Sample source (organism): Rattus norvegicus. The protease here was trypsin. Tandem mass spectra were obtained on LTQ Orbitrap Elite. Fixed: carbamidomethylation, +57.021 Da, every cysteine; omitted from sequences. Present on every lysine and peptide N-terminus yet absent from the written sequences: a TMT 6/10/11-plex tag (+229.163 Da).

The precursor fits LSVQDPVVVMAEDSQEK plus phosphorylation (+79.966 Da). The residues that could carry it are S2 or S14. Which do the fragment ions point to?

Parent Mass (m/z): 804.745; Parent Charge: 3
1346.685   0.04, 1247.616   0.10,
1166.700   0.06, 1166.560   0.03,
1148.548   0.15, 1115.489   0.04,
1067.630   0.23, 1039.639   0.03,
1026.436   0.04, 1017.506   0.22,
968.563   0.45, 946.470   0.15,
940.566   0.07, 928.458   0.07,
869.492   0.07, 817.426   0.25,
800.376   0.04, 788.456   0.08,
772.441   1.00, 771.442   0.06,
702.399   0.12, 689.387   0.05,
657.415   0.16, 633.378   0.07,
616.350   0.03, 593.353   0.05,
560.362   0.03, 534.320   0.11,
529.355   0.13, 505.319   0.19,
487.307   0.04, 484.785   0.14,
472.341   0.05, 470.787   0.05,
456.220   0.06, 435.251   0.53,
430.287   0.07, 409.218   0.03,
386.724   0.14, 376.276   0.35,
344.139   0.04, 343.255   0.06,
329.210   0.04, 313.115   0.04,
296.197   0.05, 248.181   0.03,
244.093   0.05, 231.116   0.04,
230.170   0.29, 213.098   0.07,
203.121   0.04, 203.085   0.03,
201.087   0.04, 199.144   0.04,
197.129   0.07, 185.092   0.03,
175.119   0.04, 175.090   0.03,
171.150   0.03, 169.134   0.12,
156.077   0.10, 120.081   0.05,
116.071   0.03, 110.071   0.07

S14 is the modified position, so the peptide reads LSVQDPVVVMAEDS(ph)QEK. Compatible with b5 at 772.441, b7 at 968.563 and b8 at 1067.630: S14. Not compatible: S2.

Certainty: near certain
Peak annotations: b5 (772.441), b7 (968.563), y1 (376.276), whole tag (230.170), y5-H3PO4 (817.426), b8 (1067.630), y7-H3PO4 (1017.506), y2 (505.319), b4 (657.415), y6-H3PO4 (946.470), y8-H3PO4 (1148.548), b3 (529.355), int. PV-CO (169.134), y4-H3PO4 (702.399), y9-H3PO4 (1247.616), y3 (633.378), int. PV (197.129), b2 (430.287), a7 (940.566), b6 (869.492), b9 (1166.700), b1 (343.255), int. PVV (296.197), int. QD (244.093), y4 (800.376), y7 (1115.489), y10-H3PO4 (1346.685), int. VV (199.144), y2-H2O (487.307), int. VM-CO (203.121), int. VM (231.116), int. AE (201.087), y6-H2O (1026.436), y5-H3PO4^2 (409.218), y3-NH3 (616.350), int. MA (203.085), a8 (1039.639), int. MA-CO (175.090), int. VV-CO (171.150)